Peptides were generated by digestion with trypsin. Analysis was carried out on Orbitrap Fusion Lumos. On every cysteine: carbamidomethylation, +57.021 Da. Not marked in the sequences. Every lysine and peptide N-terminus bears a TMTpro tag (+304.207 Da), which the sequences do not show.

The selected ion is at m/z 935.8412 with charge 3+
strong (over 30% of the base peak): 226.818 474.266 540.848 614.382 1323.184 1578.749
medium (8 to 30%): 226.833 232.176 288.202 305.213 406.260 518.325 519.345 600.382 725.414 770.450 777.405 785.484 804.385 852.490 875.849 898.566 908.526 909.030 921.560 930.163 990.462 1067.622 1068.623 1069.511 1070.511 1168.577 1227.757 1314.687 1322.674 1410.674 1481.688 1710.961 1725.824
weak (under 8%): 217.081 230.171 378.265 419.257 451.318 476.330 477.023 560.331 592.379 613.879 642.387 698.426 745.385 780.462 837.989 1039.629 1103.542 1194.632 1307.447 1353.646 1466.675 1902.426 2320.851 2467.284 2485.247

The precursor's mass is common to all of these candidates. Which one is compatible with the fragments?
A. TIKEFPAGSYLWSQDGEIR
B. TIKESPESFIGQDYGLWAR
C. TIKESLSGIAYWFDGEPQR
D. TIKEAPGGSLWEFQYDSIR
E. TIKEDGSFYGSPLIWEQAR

A - TIKEFPAGSYLWSQDGEIR. Matched b and y fragment ions: 19 for A, 5 for B, 5 for C, 6 for D and 6 for E.

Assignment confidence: near certain
Ions assigned: 288.20 (y2), 305.21 (tag ion), 378.27 (a1), 406.26 (b1), 474.27 (y4), 476.33 (b3++), 519.35 (b2), 540.85 (b4++), 614.38 (b5++), 698.43 (b7++), 770.45 (b9++), 804.39 (y7), 908.53 (b11++), 909.03 (b11++ iso1), 930.16 (precursor-NH3+++), 990.46 (y8), 1103.54 (y9), 1227.76 (b5), 1353.65 (y11), 1410.67 (y12), 1481.69 (y13), 1578.75 (y14), 1725.82 (y15)